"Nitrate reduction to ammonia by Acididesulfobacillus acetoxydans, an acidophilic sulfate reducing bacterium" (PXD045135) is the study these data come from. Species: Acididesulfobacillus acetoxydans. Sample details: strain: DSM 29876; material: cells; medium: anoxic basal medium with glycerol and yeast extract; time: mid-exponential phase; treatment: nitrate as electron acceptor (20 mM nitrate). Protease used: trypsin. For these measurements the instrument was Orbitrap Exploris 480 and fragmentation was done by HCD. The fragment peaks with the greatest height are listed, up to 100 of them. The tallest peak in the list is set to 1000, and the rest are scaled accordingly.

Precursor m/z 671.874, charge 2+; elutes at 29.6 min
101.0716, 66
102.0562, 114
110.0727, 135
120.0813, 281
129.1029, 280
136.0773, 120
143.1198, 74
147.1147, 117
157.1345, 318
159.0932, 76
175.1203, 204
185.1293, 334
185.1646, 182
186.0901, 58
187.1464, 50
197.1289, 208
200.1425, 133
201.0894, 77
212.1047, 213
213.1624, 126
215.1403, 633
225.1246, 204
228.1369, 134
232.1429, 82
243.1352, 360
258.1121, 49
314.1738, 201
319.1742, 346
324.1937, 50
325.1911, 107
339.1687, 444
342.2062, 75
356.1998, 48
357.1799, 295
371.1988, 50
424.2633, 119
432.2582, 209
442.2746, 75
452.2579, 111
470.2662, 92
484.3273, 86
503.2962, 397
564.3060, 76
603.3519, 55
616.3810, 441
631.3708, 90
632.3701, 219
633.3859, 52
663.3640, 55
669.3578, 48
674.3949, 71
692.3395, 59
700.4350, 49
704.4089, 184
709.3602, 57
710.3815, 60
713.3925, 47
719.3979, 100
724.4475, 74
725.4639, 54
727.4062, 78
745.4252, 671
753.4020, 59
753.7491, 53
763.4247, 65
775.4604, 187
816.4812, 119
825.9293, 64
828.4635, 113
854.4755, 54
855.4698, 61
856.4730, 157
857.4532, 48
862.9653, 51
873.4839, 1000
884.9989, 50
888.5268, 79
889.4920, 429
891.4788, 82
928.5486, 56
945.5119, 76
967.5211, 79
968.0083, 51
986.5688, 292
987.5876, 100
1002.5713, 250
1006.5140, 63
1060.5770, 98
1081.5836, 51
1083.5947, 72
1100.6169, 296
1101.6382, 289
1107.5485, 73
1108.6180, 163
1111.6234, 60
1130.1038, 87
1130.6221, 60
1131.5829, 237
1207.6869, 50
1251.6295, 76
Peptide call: ELNLQELAISGR, probability 99%
Modified residues: none; Chemical formula: C57H99N17O20; Intensity explained: 51%; From protein: Nuclease SbcCD subunit C (DEACI_0396, A0A8S0VVR2); Position in protein: 828-839; Neutral mass: 1341.733 Da
Peak labels: 175.12 y1, 232.14 y2, 319.17 y3, 432.26 y4, 503.30 y5, 616.38 y6, 745.43 y7, 873.48 y8, 986.57 y9, 1100.62 y10, 243.14 b2, 357.18 b3, 470.27 b4, 855.47 y8-H2O, 1083.59 y10-NH3, 225.12 b2-H2O, 339.17 b3-H2O, 452.26 b4-H2O, 709.36 b6-H2O, 102.06 a1, 215.14 a2, 663.36 p-NH3(2+), 157.13 internal LA-CO, 185.13 internal LA, 200.14 internal LN-CO, 228.14 internal LN, 258.11 internal QE, 314.17 internal ELA, 101.07 imm. Q
Looks chimeric with: EIVLNAGYPLVR [z=2] - 342.21 b3, 484.33 y4, 704.41 y6, 889.49 y8